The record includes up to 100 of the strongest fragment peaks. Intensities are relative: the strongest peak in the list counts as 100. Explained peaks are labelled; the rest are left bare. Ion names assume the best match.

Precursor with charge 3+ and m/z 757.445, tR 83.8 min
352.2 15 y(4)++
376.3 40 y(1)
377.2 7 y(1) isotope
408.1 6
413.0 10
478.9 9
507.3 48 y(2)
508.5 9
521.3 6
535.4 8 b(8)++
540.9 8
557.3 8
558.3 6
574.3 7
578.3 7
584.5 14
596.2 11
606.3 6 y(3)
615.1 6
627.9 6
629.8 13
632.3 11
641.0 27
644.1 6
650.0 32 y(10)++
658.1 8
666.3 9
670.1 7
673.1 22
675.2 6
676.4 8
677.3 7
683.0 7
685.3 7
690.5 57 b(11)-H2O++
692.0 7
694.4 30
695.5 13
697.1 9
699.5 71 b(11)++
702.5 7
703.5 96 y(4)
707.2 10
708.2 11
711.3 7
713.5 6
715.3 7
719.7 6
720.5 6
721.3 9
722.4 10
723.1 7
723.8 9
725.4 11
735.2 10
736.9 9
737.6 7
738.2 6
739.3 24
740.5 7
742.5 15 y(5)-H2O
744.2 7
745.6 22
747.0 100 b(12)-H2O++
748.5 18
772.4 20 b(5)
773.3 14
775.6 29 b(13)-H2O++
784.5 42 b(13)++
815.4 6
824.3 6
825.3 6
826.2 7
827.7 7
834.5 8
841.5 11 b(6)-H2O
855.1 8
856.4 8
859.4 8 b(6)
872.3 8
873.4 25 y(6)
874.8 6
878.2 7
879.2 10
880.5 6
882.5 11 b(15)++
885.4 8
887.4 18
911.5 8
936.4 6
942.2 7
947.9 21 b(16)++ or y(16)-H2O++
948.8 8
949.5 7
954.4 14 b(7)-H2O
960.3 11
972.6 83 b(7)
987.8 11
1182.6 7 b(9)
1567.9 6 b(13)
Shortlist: {"(tmt)-QSIDVSLPLNTLGPVMK(tmt)": "very strong"}
Modifications: a TMT 6/10/11-plex tag on the N-terminus and a TMT 6/10/11-plex tag on K17
Calculated mass: 2269.3121 Da
Intensity explained: 52%
Cleavages seen: 10 of 16
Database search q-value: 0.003
Precursor neutral mass: 2269.313 Da
Specificity: one end was not made by the enzyme
Residues the ladder does not order: Q1-V5, N10-T11, L12-G13

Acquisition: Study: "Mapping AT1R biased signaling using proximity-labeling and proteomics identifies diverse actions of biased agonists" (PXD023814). Taxon: Homo sapiens. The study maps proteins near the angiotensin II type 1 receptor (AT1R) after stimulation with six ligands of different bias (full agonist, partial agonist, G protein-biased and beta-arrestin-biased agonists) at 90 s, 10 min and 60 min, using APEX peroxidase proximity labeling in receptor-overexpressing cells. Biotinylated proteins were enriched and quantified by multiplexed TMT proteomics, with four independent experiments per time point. Conditions of this sample: material: cells (streptavidin-enriched proximity-labeled proteins); genotype: doxycycline-inducible AT1R-APEX overexpression; extract: biotin-streptavidin enrichment; method: TMT multiplexed labeling, Orbitrap. The peptides result from digestion with trypsin. Frag. method: CID. MS2 resolution: low (0.5 m/z tolerance).